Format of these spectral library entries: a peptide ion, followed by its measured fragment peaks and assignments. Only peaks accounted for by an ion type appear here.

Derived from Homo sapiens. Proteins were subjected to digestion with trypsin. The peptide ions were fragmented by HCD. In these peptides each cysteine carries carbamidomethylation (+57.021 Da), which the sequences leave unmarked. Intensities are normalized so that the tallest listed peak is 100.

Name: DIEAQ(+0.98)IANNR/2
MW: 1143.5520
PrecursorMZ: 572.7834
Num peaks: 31
173.092 3 int EA-28
175.119 7 y1
183.076 5 int EA-18
201.088 6 int EA
201.123 100 a2
215.138 2 int IE-28
229.118 39 b2
243.133 3 int IE
272.134 2 y2-17
289.162 4 y2
312.119 5 int EAQ(+0.98)-18
314.169 2 int IEA
330.127 4 int EAQ(+0.98)
340.148 2 b3-18
358.161 17 b3
386.174 3 y3-17
401.202 2 a4
403.205 15 y3
429.198 8 b4
457.214 4 y4-17
474.242 45 y4
540.225 1 b5-18
558.239 6 b5
570.297 2 y5-17
587.326 38 y5
699.341 2 y6-17
716.367 33 y6
770.376 2 y7-17
787.404 46 y7
898.438 7 y8-18
916.447 44 y8
Match confidence: 0.99